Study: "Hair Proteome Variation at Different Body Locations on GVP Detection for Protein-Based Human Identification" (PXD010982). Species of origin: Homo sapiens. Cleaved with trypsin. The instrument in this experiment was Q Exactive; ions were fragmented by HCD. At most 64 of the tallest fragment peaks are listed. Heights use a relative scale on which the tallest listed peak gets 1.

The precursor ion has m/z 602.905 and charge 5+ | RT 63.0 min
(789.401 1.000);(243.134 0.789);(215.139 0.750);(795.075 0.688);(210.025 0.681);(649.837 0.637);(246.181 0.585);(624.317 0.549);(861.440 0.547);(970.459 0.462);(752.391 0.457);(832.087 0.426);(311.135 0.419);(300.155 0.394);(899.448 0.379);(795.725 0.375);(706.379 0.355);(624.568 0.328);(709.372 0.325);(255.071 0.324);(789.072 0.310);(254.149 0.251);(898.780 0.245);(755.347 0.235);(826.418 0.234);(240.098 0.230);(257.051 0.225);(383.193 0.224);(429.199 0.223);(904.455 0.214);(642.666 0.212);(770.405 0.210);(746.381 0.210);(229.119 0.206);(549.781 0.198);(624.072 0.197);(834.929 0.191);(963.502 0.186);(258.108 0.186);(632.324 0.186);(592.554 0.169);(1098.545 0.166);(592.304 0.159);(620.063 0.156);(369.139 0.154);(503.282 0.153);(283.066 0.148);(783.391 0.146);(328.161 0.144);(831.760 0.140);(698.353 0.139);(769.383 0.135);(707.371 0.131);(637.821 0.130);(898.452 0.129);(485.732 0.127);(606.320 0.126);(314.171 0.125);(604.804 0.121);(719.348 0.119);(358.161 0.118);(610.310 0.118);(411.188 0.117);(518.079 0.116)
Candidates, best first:
1) ADLEAQQESLKEEQLSLKSNHEQEVK (secure, 99%)
PTMs: none; Elemental formula: C126H208N36O49; Bond coverage: 18 of 25; Residues whose order the peaks leave open: A1-L3, A5-Q6, S9-L10, S19-N20, Q23-E24, V25-K26
Assigned peaks: 215.139 -> int. LE-CO, 229.119 -> int. DL, 240.098 -> int. QE-H2O, 243.134 -> int. LE, 246.181 -> y2, 258.108 -> int. QE, 300.155 -> b3, 314.171 -> int. LEA, 328.161 -> int. AQQ, 358.161 -> int. DLE, 411.188 -> b4-H2O, 429.199 -> b4, 485.732 -> y8++, 503.282 -> y4, 549.781 -> y9++, 606.320 -> y10++, 632.324 -> y5, 642.666 -> y16+++, 649.837 -> y11++, 706.379 -> y12++, 709.372 -> y18+++, 752.391 -> y19+++, 769.383 -> y6, 770.405 -> y13++, 795.075 -> y20+++, 826.418 -> y14-NH3++, 834.929 -> y14++, 861.440 -> y22+++, 899.448 -> y15++, 904.455 -> y23+++, 963.502 -> y16++, 970.459 -> y8, 1098.545 -> y9